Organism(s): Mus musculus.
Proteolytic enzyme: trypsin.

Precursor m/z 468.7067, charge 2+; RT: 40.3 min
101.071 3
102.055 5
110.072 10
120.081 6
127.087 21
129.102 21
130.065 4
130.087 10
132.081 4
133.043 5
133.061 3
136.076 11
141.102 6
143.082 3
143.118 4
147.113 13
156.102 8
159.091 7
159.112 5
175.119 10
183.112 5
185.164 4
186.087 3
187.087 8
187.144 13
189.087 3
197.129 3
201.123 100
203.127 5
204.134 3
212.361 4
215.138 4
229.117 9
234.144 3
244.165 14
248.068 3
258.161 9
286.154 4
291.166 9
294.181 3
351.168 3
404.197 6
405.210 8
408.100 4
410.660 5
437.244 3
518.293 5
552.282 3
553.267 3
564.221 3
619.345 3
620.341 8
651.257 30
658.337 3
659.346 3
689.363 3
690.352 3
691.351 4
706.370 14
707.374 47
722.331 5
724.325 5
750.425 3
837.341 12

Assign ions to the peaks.
y1 +K: 147.11
y2 +P: 244.17
y3 +C[Carbamidomethyl]: 404.20
y4 +C[Carbamidomethyl]: 564.22
y5 +S: 651.26
y6 +W: 837.34
b2 +VW: 286.15
y1-H2O: 129.10
y1-NH3: 130.09
y6-NH3++: 410.66
a2: 258.16
internal SC[Carbamidomethyl]C[Carbamidomethyl]: 408.10
imm(C(cam)): 133.04
imm(W): 159.09

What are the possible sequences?
VWSC[Carbamidomethyl]C[Carbamidomethyl]PK (confidence 0.99)
Further peaks fit a co-eluting peptide: DISTLNSGK (2+, m/z 467.75): y2 204.13, b2 229.12, y3 291.17, y4 405.21, y5 518.29, y7 706.37